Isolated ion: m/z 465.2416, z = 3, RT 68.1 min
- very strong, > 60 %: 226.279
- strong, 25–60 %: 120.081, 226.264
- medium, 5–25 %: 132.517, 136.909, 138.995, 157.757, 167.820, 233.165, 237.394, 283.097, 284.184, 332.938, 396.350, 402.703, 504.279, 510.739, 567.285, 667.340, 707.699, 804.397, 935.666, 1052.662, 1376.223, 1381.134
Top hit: FLLSEHYDTLR (0.99)
Formula: C64H96N16O19; Calculated mass: 1392.7038 Da; Precursor mass error: -0.6 ppm; Cleavages seen: 5 of 10; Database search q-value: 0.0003; Measured neutral mass: 1392.703 Da
Peak labels: 120.081 [imm. F]; 233.165 [a(2)]; 667.340 [y(5)]; 402.703 [y(6)(2+)]; 504.279 [y(4)]; 567.285 [y(9)(2+)]; 510.739 [y(8)(2+)]; 804.397 [y(6)]

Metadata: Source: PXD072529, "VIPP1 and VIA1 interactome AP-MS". Species listed for the study: Synechocystis sp. PCC 6803 and Chlamydomonas reinhardtii. Sample conditions: extract: co-immunoprecipitation eluate, in-gel trypsin digest. enzyme=trypsin. Ion dissociation was performed by HCD.